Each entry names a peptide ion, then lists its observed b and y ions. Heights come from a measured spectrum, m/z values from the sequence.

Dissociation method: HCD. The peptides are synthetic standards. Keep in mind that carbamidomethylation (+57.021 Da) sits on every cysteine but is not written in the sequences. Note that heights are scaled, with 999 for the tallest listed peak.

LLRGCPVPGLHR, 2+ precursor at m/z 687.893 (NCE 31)
175.119 / 999 y1, 227.175 / 250 b2, 312.178 / 100 y2, 383.277 / 220 b3
440.298 / 90 b4, 475.766 / 30 b9++, 482.283 / 40 y4, 574.809 / 100 y10++
579.336 / 440 y5, 600.329 / 100 b5, 600.837 / 80 b11++, 631.351 / 60 y11++
775.457 / 410 y7, 796.450 / 320 b7, 935.488 / 60 y8, 950.524 / 70 b9
992.509 / 430 y9, 1063.608 / 230 b10, 1200.667 / 430 b11

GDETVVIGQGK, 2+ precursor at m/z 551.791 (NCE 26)
173.056 / 150 b2, 204.134 / 90 y2, 302.098 / 100 b3, 332.193 / 50 y3
389.214 / 490 y4, 401.245 / 10 y8++, 403.146 / 150 b4, 465.766 / 20 y9++
502.214 / 150 b5, 502.298 / 420 y5, 601.283 / 70 b6, 601.367 / 999 y6
700.435 / 380 y7, 714.367 / 50 b7, 801.483 / 250 y8, 930.525 / 50 y9

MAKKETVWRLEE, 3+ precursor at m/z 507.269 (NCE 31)
148.060 / 328 y1, 203.085 / 114 b2, 294.662 / 29 b5++, 331.180 / 29 b3
345.186 / 29 b6++, 366.687 / 43 y5++, 394.720 / 114 b7++, 416.222 / 43 y6++
546.288 / 200 y4, 565.811 / 100 b9++, 588.317 / 57 b5, 595.314 / 143 y9++
622.353 / 86 b10++, 659.362 / 385 y10++, 686.874 / 271 b11++, 689.365 / 57 b6
694.880 / 785 y11++, 732.367 / 999 y5, 788.433 / 43 b7, 831.436 / 171 y6
932.484 / 114 y7, 1061.526 / 100 y8, 1189.621 / 57 y9

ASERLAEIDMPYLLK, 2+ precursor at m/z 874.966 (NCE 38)
147.113 / 210 y1, 159.076 / 20 b2, 260.197 / 160 y2, 373.281 / 70 y3
379.196 / 10 b7++, 444.220 / 50 b4, 493.251 / 110 b9++, 536.344 / 10 y4
557.304 / 20 b5, 558.771 / 20 b10++, 607.298 / 20 b11++, 628.341 / 40 b6
633.397 / 40 y5, 688.829 / 20 b12++, 757.384 / 150 b7, 764.438 / 30 y6
870.468 / 40 b8, 879.464 / 20 y7, 985.495 / 999 b9, 1116.535 / 509 b10
1213.588 / 20 b11, 1376.651 / 170 b12, 1489.736 / 50 b13

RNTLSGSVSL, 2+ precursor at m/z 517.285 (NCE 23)
132.102 / 150 y1, 219.134 / 779 y2, 318.202 / 40 y3, 358.688 / 60 b7++
408.222 / 70 b8++, 451.738 / 360 b9++, 462.256 / 10 y5, 485.283 / 80 b4
549.288 / 30 y6, 572.315 / 50 b5, 629.337 / 40 b6, 716.369 / 240 b7
815.437 / 999 b8, 902.469 / 210 b9

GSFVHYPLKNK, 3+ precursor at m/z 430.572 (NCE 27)
145.061 / 260 b2, 147.113 / 60 y1, 261.156 / 160 y2, 292.129 / 30 b3
300.197 / 160 y5++, 381.729 / 100 y6++, 389.251 / 130 y3, 450.259 / 899 y7++
499.793 / 709 y8++, 502.335 / 60 y4, 528.257 / 50 b5, 572.301 / 20 b10++
573.327 / 999 y9++, 599.388 / 609 y5, 616.843 / 60 y10++, 691.320 / 50 b6
762.451 / 370 y6, 899.510 / 100 y7

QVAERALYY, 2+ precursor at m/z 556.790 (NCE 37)
182.081 / 450 y1, 228.134 / 40 b2, 345.145 / 140 y2, 466.253 / 50 b8++
584.315 / 40 b5, 655.352 / 60 b6, 685.367 / 100 y5, 768.436 / 90 b7
814.409 / 120 y6, 885.446 / 999 y7, 931.500 / 60 b8, 984.515 / 130 y8

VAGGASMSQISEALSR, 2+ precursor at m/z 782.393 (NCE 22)
171.113 / 80 b2, 175.119 / 60 y1, 228.134 / 20 b3, 262.151 / 340 y2
285.156 / 110 b4, 356.193 / 310 b5, 375.235 / 200 y3, 443.225 / 130 b6
446.272 / 230 y4, 574.265 / 320 b7, 575.315 / 150 y5, 604.801 / 20 y11++
640.319 / 10 y12++, 661.297 / 90 b8, 662.347 / 789 y6, 668.830 / 120 y13++
697.341 / 879 y14++, 732.859 / 320 y15++, 775.431 / 450 y7, 789.356 / 190 b9
902.440 / 360 b10, 903.489 / 340 y8, 989.472 / 60 b11, 990.521 / 999 y9
1118.515 / 110 b12, 1121.562 / 460 y10, 1189.552 / 80 b13, 1208.594 / 739 y11
1279.631 / 110 y12, 1302.636 / 150 b14, 1336.653 / 20 y13, 1393.674 / 120 y14

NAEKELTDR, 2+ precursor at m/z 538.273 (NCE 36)
175.119 / 509 y1, 186.087 / 350 b2, 290.146 / 70 y2, 315.130 / 270 b3
381.211 / 180 y6++, 391.194 / 220 y3, 445.733 / 50 y7++, 481.251 / 160 y8++
504.278 / 539 y4, 572.267 / 60 b5, 633.320 / 999 y5, 761.415 / 739 y6
890.458 / 400 y7, 961.495 / 70 y8